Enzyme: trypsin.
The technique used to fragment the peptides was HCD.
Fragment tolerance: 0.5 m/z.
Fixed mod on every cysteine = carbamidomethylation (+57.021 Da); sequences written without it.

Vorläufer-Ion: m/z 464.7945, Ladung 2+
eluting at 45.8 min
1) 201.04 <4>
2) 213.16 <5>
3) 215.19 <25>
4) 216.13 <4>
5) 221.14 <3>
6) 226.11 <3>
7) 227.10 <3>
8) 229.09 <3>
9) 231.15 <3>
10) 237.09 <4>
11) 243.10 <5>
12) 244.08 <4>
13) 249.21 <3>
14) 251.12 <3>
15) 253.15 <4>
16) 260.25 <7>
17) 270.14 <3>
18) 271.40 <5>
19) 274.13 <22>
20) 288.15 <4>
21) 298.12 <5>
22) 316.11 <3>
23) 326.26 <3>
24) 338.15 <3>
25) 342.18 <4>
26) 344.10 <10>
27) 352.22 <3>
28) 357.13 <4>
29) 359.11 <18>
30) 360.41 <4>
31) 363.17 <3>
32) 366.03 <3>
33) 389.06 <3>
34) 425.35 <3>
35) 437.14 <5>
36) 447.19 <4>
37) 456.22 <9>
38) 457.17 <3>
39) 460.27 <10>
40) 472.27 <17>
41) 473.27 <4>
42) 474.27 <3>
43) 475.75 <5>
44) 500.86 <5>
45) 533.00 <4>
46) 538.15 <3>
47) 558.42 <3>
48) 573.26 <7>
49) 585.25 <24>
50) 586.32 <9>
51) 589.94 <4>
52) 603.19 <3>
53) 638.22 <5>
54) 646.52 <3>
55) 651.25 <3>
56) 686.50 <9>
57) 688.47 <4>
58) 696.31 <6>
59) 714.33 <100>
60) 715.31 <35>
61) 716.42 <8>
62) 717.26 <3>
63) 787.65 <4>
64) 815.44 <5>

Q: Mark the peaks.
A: 714.33 = y6 | 715.31 = y6 isotope | 215.19 = b2 | 585.25 = y5 | 359.11 = y3 | 472.27 = y4 | 344.10 = b3 | 586.32 = y5 isotope | 696.31 = y6-H2O | 342.18 = y3-NH3 | 288.15 = y2 | 473.27 = y4 isotope | 316.11 = a3 | 270.14 = y2-H2O

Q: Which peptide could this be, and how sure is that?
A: TIELIALR
Match confidence: 0.99

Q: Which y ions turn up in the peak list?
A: y2, y3, y4, y5 and y6.

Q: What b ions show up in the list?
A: b2 and b3.